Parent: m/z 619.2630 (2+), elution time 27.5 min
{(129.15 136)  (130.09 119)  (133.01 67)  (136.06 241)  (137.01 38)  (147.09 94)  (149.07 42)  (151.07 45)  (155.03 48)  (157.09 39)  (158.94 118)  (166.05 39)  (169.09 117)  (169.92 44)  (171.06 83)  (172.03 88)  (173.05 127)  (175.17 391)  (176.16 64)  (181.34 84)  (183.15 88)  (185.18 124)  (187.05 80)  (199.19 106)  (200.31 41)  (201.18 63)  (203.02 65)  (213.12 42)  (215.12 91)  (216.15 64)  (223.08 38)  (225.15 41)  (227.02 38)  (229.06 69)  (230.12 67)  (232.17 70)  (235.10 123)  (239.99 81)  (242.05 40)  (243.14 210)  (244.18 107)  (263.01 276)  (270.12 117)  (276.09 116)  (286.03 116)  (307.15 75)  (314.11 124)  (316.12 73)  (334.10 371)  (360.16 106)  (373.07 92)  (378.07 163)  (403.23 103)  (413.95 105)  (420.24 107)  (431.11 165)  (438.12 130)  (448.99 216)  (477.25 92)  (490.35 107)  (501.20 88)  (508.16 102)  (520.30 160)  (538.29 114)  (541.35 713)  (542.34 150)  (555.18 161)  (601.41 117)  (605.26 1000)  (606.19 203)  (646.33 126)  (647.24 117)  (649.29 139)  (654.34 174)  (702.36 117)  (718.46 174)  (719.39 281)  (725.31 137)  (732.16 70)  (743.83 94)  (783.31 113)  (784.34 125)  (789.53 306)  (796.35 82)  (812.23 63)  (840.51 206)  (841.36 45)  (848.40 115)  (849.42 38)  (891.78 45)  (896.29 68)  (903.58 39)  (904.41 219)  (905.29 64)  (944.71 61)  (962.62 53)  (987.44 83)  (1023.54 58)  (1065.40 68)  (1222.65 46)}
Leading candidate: ADM[Oxidation]DALPM[Oxidation]ADR, probability 99%
Chemical formula: C48H80N14O20S2; Precursor mass error: -0.0 ppm; Share of listed intensity explained: 30%; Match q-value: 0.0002
Peak assignments: y5 at 605.26, y1 at 175.17, b3 at 334.10, y7 at 789.53, y8 at 904.41, b4 at 448.99, y5 iso1 at 606.19, y6 at 718.46, b4-H2O at 431.11, b5 at 520.30, b2-H2O at 169.09, y4 at 508.16, b2 at 187.05, b3-H2O at 316.12, y8 iso1 at 905.29, y1-H2O at 157.09

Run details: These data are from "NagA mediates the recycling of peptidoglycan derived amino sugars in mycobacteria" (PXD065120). The biological material was derived from Mycolicibacterium smegmatis. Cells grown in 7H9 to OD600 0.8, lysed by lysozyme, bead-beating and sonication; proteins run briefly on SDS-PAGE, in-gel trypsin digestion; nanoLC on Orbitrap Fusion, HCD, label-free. The digest was prepared with trypsin. For these measurements the instrument was Orbitrap Fusion. Expect fragment mass errors of up to 0.5 m/z.